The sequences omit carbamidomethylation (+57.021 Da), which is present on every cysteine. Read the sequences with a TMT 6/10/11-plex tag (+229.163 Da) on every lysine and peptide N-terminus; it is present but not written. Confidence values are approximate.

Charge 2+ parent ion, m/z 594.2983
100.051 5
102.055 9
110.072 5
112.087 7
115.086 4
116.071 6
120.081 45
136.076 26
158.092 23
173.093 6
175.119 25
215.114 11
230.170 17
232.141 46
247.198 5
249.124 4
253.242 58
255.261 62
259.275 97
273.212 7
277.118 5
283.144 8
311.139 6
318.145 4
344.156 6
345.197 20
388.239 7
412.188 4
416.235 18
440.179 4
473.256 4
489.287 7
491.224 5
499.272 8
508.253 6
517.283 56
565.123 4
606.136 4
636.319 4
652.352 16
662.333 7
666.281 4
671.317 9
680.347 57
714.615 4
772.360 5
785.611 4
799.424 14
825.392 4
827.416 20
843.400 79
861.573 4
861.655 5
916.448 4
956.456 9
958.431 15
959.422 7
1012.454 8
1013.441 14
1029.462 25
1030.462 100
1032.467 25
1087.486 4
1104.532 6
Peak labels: 102.055 immonium E, 112.087 immonium R-NH3, 120.081 immonium F, 136.076 immonium Y, 158.092 y1-NH3, 173.093 int. AT, 175.119 y1, 215.114 y2-NH3, 230.170 tag ion, 232.141 y2, 249.124 int. FE-CO, 277.118 int. FE, 283.144 int. YF-CO, 311.139 int. YF, 344.156 y3-NH3, 345.197 b1, 388.239 a2, 412.188 int. TYF, 416.235 b2, 440.179 int. YFE, 489.287 a3, 491.224 y4-NH3, 499.272 b3-H2O, 508.253 y4, 517.283 b3, 652.352 a4, 662.333 b4-H2O, 671.317 y5, 680.347 b4, 772.360 y6, 799.424 a5, 825.392 y7-H2O, 827.416 b5, 843.400 y7, 956.456 b6
Assignment: DATYFEGR
Confidence: high
Calculated mass: 1186.5821 Da | Error: -0.1 ppm | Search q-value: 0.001 | Protein match: Phenylalanyl-tRNA synthetase beta chain (MGAL_10B012203, A0A8B6DZJ3) | Position in protein: 260-267 | Protein's organism: Mytilus galloprovincialis | Order not fixed by the main ion series: none

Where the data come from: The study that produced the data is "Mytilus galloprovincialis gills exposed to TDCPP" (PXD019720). The sample was taken from Mytilus galloprovincialis. Experimental condition: run type: fraction series; material: gills; mixed conditions: control, solvent control (acetone) and TDCPP 10 µg/L at 7 and 28 days; extract: high pH reversed-phase peptide fraction; fraction: fraction 2. Proteins were digested with trypsin. MS instrument: LTQ Orbitrap Elite.